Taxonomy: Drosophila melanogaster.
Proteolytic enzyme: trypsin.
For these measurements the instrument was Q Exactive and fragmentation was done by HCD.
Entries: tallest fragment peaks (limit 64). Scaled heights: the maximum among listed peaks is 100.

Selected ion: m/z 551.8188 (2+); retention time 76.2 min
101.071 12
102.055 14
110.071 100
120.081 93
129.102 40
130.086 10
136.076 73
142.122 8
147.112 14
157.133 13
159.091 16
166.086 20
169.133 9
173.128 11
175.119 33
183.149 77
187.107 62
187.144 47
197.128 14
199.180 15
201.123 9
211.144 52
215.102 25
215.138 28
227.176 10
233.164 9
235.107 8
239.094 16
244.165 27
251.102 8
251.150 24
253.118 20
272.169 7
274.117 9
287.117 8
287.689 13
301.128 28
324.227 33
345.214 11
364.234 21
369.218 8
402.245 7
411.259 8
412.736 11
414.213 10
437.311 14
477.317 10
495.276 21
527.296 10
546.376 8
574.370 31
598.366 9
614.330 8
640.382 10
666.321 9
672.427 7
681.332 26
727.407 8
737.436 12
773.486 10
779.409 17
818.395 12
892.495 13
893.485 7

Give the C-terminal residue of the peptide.
F (phenylalanine).

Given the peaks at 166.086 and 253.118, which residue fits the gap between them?
Difference 87.032, in line with serine (S) (residue mass 87.032).

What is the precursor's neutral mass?
It comes to 1101.623 Da, via (m/z − 1.00728) × 2.

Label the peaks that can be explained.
{"166.086": "y1", "253.118": "y2", "666.321": "y5", "779.409": "y6", "892.495": "y7", "495.276": "y8(2+)", "211.144": "b2", "324.227": "b3", "437.311": "b4", "235.107": "y2-H2O", "183.149": "a2", "199.180": "int. LL-CO", "227.176": "int. LL", "251.102": "int. YS", "251.150": "int. IH", "301.128": "int. HY", "364.234": "int. LIH", "414.213": "int. IHY", "477.317": "int. LLIH", "527.296": "int. LIHY", "574.370": "int. PLLIH", "737.436": "int. PLLIHY", "110.071": "imm(H)", "120.081": "imm(F)", "136.076": "imm(Y)"}

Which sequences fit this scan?
IPLLIHYSF (very strong)

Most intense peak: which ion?
m/z 110.071 is due to imm(H), that is, the immonium ion of histidine.

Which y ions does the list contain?
y1, y2, y5, y6, y7 and y8.

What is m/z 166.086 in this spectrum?
The m/z 166.086 peak is y1, meaning the last residue (F), charge 1+.